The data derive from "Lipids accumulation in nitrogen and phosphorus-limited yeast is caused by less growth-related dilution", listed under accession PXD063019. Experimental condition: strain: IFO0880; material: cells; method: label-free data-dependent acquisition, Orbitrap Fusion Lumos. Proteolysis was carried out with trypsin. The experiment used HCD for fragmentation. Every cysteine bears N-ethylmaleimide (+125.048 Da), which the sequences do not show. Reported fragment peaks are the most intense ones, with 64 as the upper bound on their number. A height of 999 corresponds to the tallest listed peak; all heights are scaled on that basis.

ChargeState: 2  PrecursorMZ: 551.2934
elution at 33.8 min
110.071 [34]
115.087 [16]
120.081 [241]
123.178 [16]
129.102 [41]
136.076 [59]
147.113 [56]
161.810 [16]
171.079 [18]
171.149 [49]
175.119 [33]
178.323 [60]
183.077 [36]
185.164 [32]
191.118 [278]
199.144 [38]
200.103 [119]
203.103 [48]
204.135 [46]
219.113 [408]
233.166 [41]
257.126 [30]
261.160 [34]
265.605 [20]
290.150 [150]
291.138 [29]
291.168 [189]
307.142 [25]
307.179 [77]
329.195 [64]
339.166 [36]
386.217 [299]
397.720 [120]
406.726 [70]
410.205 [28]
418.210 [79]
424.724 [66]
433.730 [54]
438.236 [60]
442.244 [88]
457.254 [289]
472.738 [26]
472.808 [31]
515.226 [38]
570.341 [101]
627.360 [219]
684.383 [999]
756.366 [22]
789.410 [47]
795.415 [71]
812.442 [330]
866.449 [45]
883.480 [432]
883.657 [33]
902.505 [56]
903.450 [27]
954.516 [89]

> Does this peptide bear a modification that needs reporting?
None.

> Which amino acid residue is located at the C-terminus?
The residue is arginine (R).

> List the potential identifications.
FAAQGGLAGPGR
Match probability: 99%

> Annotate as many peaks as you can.
120.081 -> imm. F | 175.119 -> y1 | 191.118 -> a2 | 200.103 -> internal AQ | 219.113 -> b2 | 257.126 -> internal AQG | 290.150 -> b3 | 329.195 -> y3 | 386.217 -> y4 | 406.726 -> y9^2+ | 418.210 -> b4 | 433.730 -> y10-NH3^2+ | 442.244 -> y10^2+ | 457.254 -> y5 | 515.226 -> b6-NH3 | 570.341 -> y6 | 627.360 -> y7 | 684.383 -> y8 | 756.366 -> b9-NH3 | 795.415 -> y9-NH3 | 812.442 -> y9 | 866.449 -> y10-NH3 | 883.480 -> y10 | 954.516 -> y11

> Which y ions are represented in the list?
y1, y3, y4, y5, y6, y7, y8, y9, y10 and y11.

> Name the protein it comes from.
GDP-mannose transporter (FGENESH: predicted gene_2.558, A0A0K3C9F4, Rhodotorula toruloides), residues 30 to 41 (not unique: other genes encoding it, 1).

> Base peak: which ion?
At m/z 684.383 the ion is y8, which denotes the last 8 residues (GGLAGPGR), charge 1+.

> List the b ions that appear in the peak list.
b2, b3 and b4.